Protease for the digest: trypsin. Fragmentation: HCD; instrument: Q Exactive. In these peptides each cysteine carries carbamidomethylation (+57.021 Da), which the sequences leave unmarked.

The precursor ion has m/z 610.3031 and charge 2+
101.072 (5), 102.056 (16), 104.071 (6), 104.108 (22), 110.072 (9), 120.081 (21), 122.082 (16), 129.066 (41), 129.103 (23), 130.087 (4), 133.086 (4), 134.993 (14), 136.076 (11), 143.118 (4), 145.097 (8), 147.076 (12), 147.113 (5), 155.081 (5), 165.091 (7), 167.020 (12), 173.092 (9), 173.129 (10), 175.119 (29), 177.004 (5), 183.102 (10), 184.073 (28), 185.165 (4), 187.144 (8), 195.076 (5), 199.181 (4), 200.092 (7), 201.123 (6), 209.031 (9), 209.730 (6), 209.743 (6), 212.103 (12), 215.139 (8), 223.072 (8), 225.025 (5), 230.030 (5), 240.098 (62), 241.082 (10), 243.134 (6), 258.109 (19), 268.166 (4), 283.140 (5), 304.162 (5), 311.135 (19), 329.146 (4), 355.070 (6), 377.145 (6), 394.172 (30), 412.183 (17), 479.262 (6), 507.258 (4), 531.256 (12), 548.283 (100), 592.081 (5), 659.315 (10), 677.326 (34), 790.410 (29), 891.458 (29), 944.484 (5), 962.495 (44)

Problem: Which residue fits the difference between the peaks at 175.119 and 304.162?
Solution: They sit 129.043 apart, and that matches glutamate (E) (residue mass 129.043).

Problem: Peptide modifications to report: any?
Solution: None to report.

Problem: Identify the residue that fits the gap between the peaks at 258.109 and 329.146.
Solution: Peak-to-peak difference 71.037; matches alanine (A), residue mass 71.037.

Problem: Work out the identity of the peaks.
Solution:
immonium Q: 101.072
a1: 102.056
immonium F: 120.081
internal AT-CO: 145.097
internal AT-H2O: 155.081
internal AT: 173.092
y1: 175.119
internal TL-CO: 187.144
internal TL: 215.139
b2-H2O: 240.098
b2-NH3: 241.082
internal LE: 243.134
b2: 258.109
y2: 304.162
b3-H2O: 311.135
b3: 329.146
b4-H2O: 412.183
y4-NH3: 531.256
y4: 548.283
y5-H2O: 659.315
y5: 677.326
y6: 790.410
y7: 891.458
y8-H2O: 944.484
y8: 962.495

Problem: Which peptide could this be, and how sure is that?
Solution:
  EQATLEPFER (99%)

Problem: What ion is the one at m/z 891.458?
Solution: m/z 891.458: y7, the last 7 residues (TLEPFER), charge 1+.

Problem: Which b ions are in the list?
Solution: b2 and b3.

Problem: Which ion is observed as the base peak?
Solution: That's y4 at m/z 548.283, in other words the last 4 residues (PFER), charge 1+.

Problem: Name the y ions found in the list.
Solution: y1, y2, y4, y5, y6, y7 and y8.